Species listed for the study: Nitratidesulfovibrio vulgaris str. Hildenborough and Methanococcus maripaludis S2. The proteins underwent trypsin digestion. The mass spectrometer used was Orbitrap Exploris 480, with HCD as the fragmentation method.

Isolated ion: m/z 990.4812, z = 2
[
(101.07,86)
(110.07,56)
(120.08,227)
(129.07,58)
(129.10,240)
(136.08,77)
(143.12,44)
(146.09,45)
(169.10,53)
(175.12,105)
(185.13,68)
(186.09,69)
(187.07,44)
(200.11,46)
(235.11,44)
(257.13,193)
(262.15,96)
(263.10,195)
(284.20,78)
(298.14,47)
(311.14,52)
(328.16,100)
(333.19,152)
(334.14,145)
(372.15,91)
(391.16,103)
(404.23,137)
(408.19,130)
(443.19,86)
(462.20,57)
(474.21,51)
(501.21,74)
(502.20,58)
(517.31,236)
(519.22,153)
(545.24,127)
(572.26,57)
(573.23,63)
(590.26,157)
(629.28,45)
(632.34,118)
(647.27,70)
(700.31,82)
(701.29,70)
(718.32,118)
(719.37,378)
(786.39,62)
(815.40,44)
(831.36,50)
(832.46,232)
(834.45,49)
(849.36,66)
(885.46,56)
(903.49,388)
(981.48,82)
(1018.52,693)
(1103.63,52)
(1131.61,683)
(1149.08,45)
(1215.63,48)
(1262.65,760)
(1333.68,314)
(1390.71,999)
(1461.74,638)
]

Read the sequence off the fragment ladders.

The precursor's neutral mass is 1978.948 Da, given m/z 990.4812 and charge 2+.

y series, C-terminal end first, starting from the mass of water plus a proton (19.018):
y1 175.12: +156.10 = R
y2 262.15: +87.03 = S
y3 333.19: +71.04 = A
y4 404.23: +71.04 = A
y5 517.31: +113.08 = L/I
y6 632.34: +115.03 = D
y7 719.37: +87.03 = S
y9 903.49: +184.12 = a mass that would fit A + L/I
y10 1018.52: +115.03 = D
y11 1131.61: +113.09 = L/I
y12 1262.65: +131.04 = M
y13 1333.68: +71.03 = A
y14 1390.71: +57.03 = G
y15 1461.74: +71.03 = A
From the last y ion up to MH+: 518.22 = a gap, not read here

b ions in order from the N-terminus, measured from a proton (1.007):
b2 263.10: +262.09 = a mass that would fit D + F, or M + M
b3 334.14: +71.04 = A
b4 391.16: +57.02 = G
b5 519.22: +128.06 = Q
b6 590.26: +71.04 = A
b(n) 718.32: +128.06 = a mass that would fit Q, or A + G
b(n) 849.36: +131.04 = M

Sequence with mass gaps: [gap 262.09]AGQAGAMLD[gap 184.12]SDLAASR. L = Leu or Ile.

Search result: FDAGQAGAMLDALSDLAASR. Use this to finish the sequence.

262.09 = FD (calculated 262.095)
184.12 = AL (calculated 184.121)
Its calculated mass is 1978.942 Da, and the precursor gives 1978.948.

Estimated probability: 0.99
Peaks accounted for: 175.12 y1; 262.15 y2; 333.19 y3; 404.23 y4; 517.31 y5; 632.34 y6; 719.37 y7; 903.49 y9; 1018.52 y10; 1131.61 y11; 1262.65 y12; 1333.68 y13; 1390.71 y14; 1461.74 y15; 263.10 b2; 334.14 b3; 391.16 b4; 519.22 b5; 590.26 b6; 718.32 b8; 849.36 b9; 786.39 y16-H2O 2+; 815.40 y17-NH3 2+; 501.21 b5-H2O; 573.23 b6-NH3; 629.28 b7-H2O; 700.31 b8-H2O; 701.29 b8-NH3; 235.11 a2; 981.48 parent-H2O 2+; 129.07 int(AG); 185.13 int(AL); 186.09 int(GQ); 187.07 int(DA); 200.11 int(QA); 257.13 int(AGQ); 328.16 int(AGQA); 372.15 int(DAGQ); 101.07 Imm-Q; 120.08 Imm-F